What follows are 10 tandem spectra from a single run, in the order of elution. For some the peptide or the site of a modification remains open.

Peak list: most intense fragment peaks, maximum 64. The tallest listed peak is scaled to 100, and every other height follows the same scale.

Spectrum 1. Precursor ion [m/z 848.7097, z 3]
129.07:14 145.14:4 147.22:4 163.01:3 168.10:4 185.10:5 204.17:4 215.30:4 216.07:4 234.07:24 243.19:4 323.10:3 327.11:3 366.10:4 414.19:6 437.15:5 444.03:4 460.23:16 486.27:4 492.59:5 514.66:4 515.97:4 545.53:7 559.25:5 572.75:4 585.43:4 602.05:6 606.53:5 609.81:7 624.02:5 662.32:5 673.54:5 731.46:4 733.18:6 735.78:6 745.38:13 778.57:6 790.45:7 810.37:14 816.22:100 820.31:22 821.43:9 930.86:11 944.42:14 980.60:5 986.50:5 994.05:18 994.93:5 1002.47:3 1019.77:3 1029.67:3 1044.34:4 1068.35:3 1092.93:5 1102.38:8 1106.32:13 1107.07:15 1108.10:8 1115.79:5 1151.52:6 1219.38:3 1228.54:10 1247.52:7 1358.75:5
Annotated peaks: 147.22 -> y1 +K, 234.07 -> y2 +S, 460.23 -> y4 +PE, 559.25 -> y5 +V, 745.38 -> y7 +GE, 1002.47 -> y9 +EK, 609.81 -> y11++ +ES, 1151.52 -> y20++, 243.19 -> b2 +LE, 129.07 -> y1-H2O, 216.07 -> y2-H2O, 1102.38 -> y20-H3PO4++, 1228.54 -> b11-H3PO4, 944.42 -> b17-H3PO4++, 1107.07 -> b20-H3PO4++, 816.22 -> parent-H3PO4+++
Candidate: LESVNRDVS(+79.97)MDESEKGEVPESK
Match confidence: fair, 65%
Other possibilities: LES(+79.97)VNRDVSMDESEKGEVPESK (speculative, 25%)
The site of the modification is ambiguous.

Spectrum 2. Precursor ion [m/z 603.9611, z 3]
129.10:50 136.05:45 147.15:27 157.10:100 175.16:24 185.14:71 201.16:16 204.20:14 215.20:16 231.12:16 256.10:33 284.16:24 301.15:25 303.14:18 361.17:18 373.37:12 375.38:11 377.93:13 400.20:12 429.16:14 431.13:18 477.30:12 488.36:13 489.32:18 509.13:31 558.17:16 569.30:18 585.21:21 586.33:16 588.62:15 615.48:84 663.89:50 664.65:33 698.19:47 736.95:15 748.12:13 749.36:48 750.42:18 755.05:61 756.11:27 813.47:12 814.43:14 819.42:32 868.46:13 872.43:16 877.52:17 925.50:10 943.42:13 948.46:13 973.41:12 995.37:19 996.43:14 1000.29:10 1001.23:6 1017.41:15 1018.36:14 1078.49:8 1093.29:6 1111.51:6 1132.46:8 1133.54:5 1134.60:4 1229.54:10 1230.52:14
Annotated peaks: 175.16 -> y1 +R, 361.17 -> y2 +W, 489.32 -> y3 +K, 749.36 -> y5 +PY, 375.38 -> y5++, 877.52 -> y6 +Q, 948.46 -> y7 +A, 558.17 -> y8++ +S(+79.97), 1230.52 -> y9 +D, 813.47 -> y13++, 185.14 -> b2 +AI, 256.10 -> b3 +A, 1132.46 -> y9-H3PO4, 1229.54 -> y10-H3PO4, 157.10 -> a2 or y1-H2O, 615.48 -> y10-H3PO4++ or y9++, 136.05 -> immonium Y, 750.42 -> y5 iso1, 1133.54 -> y9-H3PO4 iso1
Candidate: AIAINPDS(+79.97)AQPYKWR
Match confidence: firm, 98%
Other possibilities: nothing close
Modifications: phosphorylation on S8; Explained intensity: 40%; Bonds covered: 10 of 14

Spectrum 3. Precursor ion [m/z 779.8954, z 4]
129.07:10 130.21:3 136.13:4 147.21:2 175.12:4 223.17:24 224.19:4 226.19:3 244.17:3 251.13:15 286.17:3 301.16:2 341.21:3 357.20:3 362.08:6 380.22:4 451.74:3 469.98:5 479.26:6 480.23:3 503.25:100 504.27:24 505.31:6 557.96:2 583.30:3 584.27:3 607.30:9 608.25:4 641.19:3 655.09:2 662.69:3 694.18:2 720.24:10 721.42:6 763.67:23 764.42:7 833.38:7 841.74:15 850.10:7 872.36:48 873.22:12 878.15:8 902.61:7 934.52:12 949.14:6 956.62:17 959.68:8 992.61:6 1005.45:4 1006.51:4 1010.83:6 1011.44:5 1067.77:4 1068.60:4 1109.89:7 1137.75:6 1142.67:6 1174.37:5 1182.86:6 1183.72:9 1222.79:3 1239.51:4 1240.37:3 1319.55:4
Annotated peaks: 175.12 -> y1 +R, 503.25 -> y4 +SIQ, 992.61 -> y16++, 1142.67 -> y19++ +GDK, 1319.55 -> y22++ +QIL, 251.13 -> b2 +HI, 380.22 -> b3 +E, 479.26 -> b4 +V, 607.30 -> b5 +Q, 720.24 -> b6 +I, 1005.45 -> b9 +LGD, 286.17 -> y2-NH3, 362.08 -> b3-H2O, 223.17 -> a2, 872.36 -> b22+++ or b8-H2O, 136.13 -> immonium Y, 504.27 -> y4 iso1, 608.25 -> b5 iso1, 721.42 -> b6 iso1
Candidate: HIEVQILGDKYGNVVHLYERDC(+31.99)SIQR
Match confidence: speculative, 35%
Other possibilities: nothing close

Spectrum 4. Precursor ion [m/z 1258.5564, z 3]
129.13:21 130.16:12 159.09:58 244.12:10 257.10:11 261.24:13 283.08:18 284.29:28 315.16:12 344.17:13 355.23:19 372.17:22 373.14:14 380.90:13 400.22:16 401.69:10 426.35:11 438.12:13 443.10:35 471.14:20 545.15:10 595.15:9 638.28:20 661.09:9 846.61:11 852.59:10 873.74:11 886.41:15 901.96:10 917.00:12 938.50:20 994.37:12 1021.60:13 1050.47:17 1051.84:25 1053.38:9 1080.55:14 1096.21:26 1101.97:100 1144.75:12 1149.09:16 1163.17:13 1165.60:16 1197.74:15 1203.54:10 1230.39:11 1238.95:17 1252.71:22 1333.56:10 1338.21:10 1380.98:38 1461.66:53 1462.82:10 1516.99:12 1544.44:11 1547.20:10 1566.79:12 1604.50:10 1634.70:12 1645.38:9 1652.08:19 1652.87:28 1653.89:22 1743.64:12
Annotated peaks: 438.12 -> y3 +YQK, 638.28 -> y5 +TV, 938.50 -> y8 +QGD, 1053.38 -> y9 +D, 1051.84 -> y18++, 1165.60 -> y20++ +LD, 1230.39 -> y21++ +E, 1461.66 -> y25++, 1652.08 -> y29++, 1101.97 -> y29+++, 1144.75 -> y31+++ +GA, 400.22 -> b4, 471.14 -> b5 +A, 852.59 -> b9, 1743.64 -> b17, 257.10 -> y2-H2O, 315.16 -> a3, 372.17 -> a4, 443.10 -> a5, 129.13 -> a2 or y1-H2O, 159.09 -> immonium W
Candidate: GVWGAPGQVYGDQELDARDPN(+0.98)YDESDQGDTVYQK
Match confidence: fair, 75%
Other possibilities: nothing close

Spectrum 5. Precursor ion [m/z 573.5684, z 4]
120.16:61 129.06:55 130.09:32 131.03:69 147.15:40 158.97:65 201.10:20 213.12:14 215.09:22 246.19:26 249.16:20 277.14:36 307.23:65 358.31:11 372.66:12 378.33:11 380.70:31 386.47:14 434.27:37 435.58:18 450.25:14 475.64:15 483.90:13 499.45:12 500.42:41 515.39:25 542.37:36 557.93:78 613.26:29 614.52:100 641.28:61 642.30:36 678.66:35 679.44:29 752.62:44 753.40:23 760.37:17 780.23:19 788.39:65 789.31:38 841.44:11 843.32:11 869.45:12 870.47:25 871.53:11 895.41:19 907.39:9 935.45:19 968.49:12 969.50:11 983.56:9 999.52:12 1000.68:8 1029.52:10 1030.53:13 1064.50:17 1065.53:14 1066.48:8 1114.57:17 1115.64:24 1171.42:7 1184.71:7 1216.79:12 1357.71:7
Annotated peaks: 147.15 -> y1 +K, 246.19 -> y2 +V, 999.52 -> y9, 500.42 -> y9++, 1114.57 -> y10 +N(+0.98), 557.93 -> y10++, 614.52 -> y11++ +L, 752.62 -> y13++ +FE, 129.06 -> b2 +AG, 542.37 -> b5 +QRE, 641.28 -> b6 +V, 788.39 -> b7 +F, 935.45 -> b8 +F, 1064.50 -> b9 +E, 760.37 -> a7, 120.16 -> immonium F, 789.31 -> b7 iso1, 1000.68 -> y9 iso1, 1065.53 -> b9 iso1
Candidate: AGQREVFFELN(+0.98)GQLRSVLVK
Match confidence: good, 85%
Other possibilities: nothing close
Modifications: deamidation on N11; Explained intensity: 44%; Bonds covered: 10 of 19

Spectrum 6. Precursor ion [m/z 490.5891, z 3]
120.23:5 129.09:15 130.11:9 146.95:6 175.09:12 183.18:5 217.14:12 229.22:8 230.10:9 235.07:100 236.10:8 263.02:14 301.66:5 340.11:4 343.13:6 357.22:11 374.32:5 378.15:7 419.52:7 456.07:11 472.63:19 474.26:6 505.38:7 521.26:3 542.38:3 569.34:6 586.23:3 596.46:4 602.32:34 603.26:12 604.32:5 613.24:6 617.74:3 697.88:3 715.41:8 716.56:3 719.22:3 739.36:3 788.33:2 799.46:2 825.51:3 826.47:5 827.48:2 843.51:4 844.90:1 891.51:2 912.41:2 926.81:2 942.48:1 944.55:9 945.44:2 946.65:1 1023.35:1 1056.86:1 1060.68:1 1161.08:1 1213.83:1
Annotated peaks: 146.95 -> y1 +K, 374.32 -> y3 +KV, 505.38 -> y4 +M, 602.32 -> y5 +P, 301.66 -> y5++, 715.41 -> y6 +L, 843.51 -> y7 +Q, 944.55 -> y8 +T, 472.63 -> y8++, 263.02 -> b2 +DF, 378.15 -> b3 +D, 129.09 -> y1-H2O, 357.22 -> y3-NH3, 826.47 -> y7-NH3, 235.07 -> a2, 603.26 -> y5 iso1, 716.56 -> y6 iso1, 827.48 -> y7-NH3 iso1, 945.44 -> y8 iso1
Candidate: DFDFTQLPMKVK at M+1
Match confidence: firm, 99%
Other possibilities: nothing close
Modifications: none; Explained intensity: 62%; Bonds covered: 9 of 11

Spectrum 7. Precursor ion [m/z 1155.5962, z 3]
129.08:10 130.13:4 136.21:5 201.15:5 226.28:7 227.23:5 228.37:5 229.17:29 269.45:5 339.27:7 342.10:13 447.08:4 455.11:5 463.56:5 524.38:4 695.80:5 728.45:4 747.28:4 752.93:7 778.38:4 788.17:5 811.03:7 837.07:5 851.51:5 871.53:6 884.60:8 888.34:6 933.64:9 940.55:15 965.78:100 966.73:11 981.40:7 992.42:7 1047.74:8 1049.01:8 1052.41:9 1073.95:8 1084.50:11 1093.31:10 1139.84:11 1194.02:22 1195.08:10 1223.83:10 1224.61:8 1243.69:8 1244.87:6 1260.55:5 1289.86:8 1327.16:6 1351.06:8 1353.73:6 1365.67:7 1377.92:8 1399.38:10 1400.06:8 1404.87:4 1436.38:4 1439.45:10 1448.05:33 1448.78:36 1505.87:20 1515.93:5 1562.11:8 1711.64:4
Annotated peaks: 728.45 -> y6, 940.55 -> y8 +PD, 1223.83 -> y11 +PGE, 981.40 -> y17++, 1194.02 -> y21++, 1243.69 -> y22++ +V, 1400.06 -> y26++, 1448.05 -> y27++ +P, 965.78 -> y27+++, 1505.87 -> y28++ +D, 229.17 -> b2 +VE, 342.10 -> b3 +I, 851.51 -> b8, 129.08 -> y1-H2O, 226.28 -> y2-H2O, 1353.73 -> y12-NH3, 1439.45 -> y27-H2O++, 201.15 -> a2
Candidate: VEILDPPSGAVPGDRITFQ(+0.98)TFPGEPDKELNPK
Match confidence: tentative, 50%
Other possibilities: VEILDPPSGAVPGDRITFQTFPGEPDKELNPK at M+1 (tentative, 40%)
The extra dalton could be deamidation or an isotope peak.

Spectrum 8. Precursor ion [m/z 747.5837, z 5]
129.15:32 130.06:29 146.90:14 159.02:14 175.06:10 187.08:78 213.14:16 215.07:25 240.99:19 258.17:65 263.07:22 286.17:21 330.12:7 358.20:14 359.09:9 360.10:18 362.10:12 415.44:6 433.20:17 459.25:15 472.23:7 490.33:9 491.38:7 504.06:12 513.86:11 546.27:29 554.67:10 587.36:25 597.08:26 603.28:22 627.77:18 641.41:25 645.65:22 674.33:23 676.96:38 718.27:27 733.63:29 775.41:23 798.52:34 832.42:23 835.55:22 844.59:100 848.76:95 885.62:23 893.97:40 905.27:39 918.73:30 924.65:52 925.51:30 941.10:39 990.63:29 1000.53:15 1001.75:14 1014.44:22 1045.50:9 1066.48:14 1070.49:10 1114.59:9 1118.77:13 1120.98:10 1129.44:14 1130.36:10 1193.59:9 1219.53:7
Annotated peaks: 146.90 -> y1 +K, 490.33 -> y4 +TIE, 674.33 -> y6 +PS, 587.36 -> y10++, 844.59 -> y15++, 893.97 -> y16++ +V, 1129.44 -> y20++, 286.17 -> b2 +WV, 1000.53 -> b8, 129.15 -> y1-H2O, 472.23 -> y4-H2O, 258.17 -> a2, 159.02 -> immonium W
Candidate: WVPEITHHC(+47.98)PKTPFLLVGTQIDLRDDPSTIEK
Match confidence: speculative, 35%
Other possibilities: nothing close

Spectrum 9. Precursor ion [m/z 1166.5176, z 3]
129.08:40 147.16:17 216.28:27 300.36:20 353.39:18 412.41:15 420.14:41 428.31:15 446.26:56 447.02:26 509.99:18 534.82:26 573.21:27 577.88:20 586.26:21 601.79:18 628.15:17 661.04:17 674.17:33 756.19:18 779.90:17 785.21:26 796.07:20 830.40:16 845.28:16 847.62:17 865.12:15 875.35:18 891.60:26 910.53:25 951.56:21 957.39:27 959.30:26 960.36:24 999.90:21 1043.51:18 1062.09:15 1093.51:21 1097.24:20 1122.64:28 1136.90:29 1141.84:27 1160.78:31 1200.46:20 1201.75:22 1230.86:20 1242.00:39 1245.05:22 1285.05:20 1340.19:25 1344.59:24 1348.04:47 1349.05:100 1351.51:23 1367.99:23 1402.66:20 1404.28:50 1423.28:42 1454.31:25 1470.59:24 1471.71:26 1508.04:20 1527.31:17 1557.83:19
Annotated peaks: 147.16 -> y1 +K, 420.14 -> y3 +WS, 785.21 -> y6 +SYD, 959.30 -> y8 +SS, 1348.04 -> y24++, 446.26 -> b4, 674.17 -> b6 +LD, 129.08 -> y1-H2O
Candidate: TSEQLDQPISACSFNHNGNIFAYSSSYDWSK at M+1
Match confidence: fair, 80%
Other possibilities: TSEQLDQPISACSFNHN(+0.98)GNIFAYSSSYDWSK (speculative, 5%)

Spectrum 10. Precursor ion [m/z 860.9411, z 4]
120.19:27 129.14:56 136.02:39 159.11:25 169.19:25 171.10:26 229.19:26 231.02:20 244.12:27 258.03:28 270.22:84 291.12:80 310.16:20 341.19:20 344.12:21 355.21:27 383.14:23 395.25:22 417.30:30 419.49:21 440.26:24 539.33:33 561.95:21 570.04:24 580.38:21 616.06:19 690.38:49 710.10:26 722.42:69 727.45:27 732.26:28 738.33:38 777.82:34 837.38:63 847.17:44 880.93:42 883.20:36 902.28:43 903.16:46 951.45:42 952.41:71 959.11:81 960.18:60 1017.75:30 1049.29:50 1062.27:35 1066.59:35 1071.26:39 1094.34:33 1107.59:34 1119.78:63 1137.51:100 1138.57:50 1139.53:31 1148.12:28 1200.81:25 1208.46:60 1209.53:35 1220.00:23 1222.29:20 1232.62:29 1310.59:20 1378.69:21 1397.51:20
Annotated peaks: 291.12 -> y3 +SGK, 690.38 -> y7, 837.38 -> y8 +F, 419.49 -> y8++, 952.41 -> y9 +N(+0.98), 570.04 -> y11++ +GE, 1209.53 -> y12 +A, 1310.59 -> y13 +T, 171.10 -> b2 +GL, 270.22 -> b3 +V, 383.14 -> b4 +L, 440.26 -> b5 +G, 539.33 -> b6 +V, 902.28 -> b16++, 959.11 -> b17++ +I, 129.14 -> y1-H2O, 1232.62 -> y23-H2O++, 1107.59 -> b20-H2O++, 355.21 -> a4, 120.19 -> immonium F, 136.02 -> immonium Y
Candidate: GLVLGVYEKEKEEESLILTTAGEN(+0.98)FDNAVSGK
Match confidence: tentative, 45%
Other possibilities: GLVLGVYEKEKEEESLILTTAGENFDNAVSGK at M+1 (speculative, 25%)
The extra dalton could be deamidation or an isotope peak.

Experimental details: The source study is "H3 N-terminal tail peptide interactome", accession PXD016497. The sample originates from Xenopus laevis. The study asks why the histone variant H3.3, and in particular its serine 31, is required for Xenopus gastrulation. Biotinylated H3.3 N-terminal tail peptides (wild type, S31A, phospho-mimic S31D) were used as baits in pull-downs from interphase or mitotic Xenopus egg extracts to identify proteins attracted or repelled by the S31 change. Sample conditions: material: egg extract; extract: biotinylated H3.3 N-terminal tail peptide pull-down, streptavidin beads. The sample was digested using trypsin. Tandem mass spectra were obtained on Orbitrap Fusion by means of HCD fragmentation. Fragment masses are of low resolution, good to about 0.5 m/z.